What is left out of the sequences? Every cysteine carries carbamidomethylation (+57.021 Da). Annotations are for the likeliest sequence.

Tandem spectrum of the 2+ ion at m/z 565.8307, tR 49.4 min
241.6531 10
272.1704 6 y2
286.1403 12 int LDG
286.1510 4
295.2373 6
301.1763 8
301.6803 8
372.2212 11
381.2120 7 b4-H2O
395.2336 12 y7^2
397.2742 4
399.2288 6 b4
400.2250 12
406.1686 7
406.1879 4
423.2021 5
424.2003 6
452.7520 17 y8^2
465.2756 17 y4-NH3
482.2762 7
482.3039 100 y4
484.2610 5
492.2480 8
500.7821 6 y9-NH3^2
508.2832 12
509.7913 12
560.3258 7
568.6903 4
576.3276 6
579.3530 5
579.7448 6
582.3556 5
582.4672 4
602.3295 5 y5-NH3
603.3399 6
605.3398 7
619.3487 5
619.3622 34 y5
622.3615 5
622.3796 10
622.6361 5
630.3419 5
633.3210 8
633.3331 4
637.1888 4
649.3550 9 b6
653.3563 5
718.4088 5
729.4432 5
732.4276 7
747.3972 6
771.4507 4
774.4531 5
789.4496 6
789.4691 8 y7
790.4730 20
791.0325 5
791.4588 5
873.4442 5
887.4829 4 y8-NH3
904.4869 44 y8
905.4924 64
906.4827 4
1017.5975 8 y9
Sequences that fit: {"LLDGLHPLPR": "confident, 99%"}
Mass error: -12.3 ppm
Share of listed intensity explained: 45%
Specificity: one end was not made by the enzyme
Stretches of unproven order: P7-L8, P9-R10

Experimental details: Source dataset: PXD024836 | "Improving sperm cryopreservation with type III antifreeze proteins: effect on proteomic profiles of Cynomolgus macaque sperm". Peptides were produced with trypsin as the protease. Run on timsTOF Pro.